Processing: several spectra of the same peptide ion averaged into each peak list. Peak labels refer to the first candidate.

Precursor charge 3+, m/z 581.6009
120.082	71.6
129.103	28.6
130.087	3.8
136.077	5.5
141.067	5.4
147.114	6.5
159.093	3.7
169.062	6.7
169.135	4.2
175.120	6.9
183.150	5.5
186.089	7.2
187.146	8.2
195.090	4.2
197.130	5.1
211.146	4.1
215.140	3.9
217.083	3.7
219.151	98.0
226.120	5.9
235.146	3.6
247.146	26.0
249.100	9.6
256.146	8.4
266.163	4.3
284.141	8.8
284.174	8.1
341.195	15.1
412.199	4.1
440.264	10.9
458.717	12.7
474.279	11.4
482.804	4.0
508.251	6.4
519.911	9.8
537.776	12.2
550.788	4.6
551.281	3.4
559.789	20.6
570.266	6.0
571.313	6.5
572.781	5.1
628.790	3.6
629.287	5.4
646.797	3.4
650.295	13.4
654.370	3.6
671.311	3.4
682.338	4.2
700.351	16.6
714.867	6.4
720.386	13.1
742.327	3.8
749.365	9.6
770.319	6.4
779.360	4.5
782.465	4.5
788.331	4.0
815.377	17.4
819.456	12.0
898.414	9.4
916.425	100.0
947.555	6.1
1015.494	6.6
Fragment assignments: y5 at 570.266, y6 at 671.311, y13 2+ at 779.360, y13 3+ at 519.911, b2 at 186.089, y11-H2O 2+ at 628.790, y11-NH3 2+ at 629.287, b2-NH3 at 169.062, b11-H2O 2+ at 646.797, imm(F) at 120.082, imm(W) at 159.093
Top candidate: ANPWQQFAETHNKGD
Reliability: 60%

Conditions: Sample from Escherichia coli. Frag. method: HCD.